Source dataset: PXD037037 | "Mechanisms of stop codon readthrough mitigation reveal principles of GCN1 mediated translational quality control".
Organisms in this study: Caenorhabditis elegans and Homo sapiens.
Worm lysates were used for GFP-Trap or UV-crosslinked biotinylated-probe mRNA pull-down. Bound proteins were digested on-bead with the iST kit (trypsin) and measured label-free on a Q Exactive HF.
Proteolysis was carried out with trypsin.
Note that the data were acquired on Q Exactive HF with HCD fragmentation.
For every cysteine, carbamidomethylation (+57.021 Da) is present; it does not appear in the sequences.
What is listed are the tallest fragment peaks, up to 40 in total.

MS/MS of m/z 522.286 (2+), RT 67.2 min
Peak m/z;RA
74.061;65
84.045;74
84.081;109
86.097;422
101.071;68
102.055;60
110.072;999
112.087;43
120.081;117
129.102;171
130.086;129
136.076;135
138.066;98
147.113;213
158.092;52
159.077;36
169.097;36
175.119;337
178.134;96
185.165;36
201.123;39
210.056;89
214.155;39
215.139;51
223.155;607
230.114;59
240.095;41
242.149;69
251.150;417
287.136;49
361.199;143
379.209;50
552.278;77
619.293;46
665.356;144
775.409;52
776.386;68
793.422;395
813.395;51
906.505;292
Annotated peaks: {"y1 +R": 175.119, "y4 +FTE": 552.278, "y5 +L": 665.356, "y6 +Q": 793.422, "y7 +L": 906.505, "b2 +HL": 251.150, "b3 +Q": 379.209, "y1-NH3": 158.092, "y2-NH3": 287.136, "y6-H2O": 775.409, "b3-H2O": 361.199, "a2": 223.155, "internal LQ-CO": 214.155, "internal LQ": 242.149, "T immonium": 74.061, "E-H2O immonium": 84.045, "L/I immonium": 86.097, "Q immonium": 101.071, "E immonium": 102.055, "H immonium": 110.072, "R-NH3 immonium": 112.087, "F immonium": 120.081}
Top hit: HLQLFTER
Certainty: confident
Molecular formula: C47H74N14O13 | Calculated monoisotopic mass: 1042.5560 Da | Matched intensity: 75% | Cleavages seen: 5 of 7 | Source protein: DNA replication licensing factor mcm-5 (mcm-5, Q21902) | Position in protein: 245-252 | Protein's organism: Caenorhabditis elegans | Precursor neutral mass: 1042.557 Da